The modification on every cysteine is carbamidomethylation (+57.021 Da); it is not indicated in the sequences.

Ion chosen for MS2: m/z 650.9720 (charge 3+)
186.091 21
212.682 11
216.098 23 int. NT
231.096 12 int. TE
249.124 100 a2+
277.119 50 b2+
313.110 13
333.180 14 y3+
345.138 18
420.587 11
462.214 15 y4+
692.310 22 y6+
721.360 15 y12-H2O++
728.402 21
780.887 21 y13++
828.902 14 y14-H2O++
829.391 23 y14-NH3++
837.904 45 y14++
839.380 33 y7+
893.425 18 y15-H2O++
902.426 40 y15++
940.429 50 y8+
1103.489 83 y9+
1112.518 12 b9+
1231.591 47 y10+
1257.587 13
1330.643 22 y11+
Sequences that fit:
1. FENTEVKYTFTEEGEK, probability 99%
Modified residues: none
Formula: C87H127N19O32
Mass error: +2.4 ppm
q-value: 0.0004
Protein's organism: Hypsibius exemplaris
Measured neutral mass: 1949.894 Da
Residues the ladder does not order: T4-E5, T11-E12, G14-K16

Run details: Organisms in this study: Ramazzottius varieornatus and Hypsibius exemplaris. Sample conditions: material: storage cells; treatment: starved 48 h. The protease here was trypsin. The peptide ions were fragmented by HCD; the mass spectrometer was Orbitrap Exploris 480.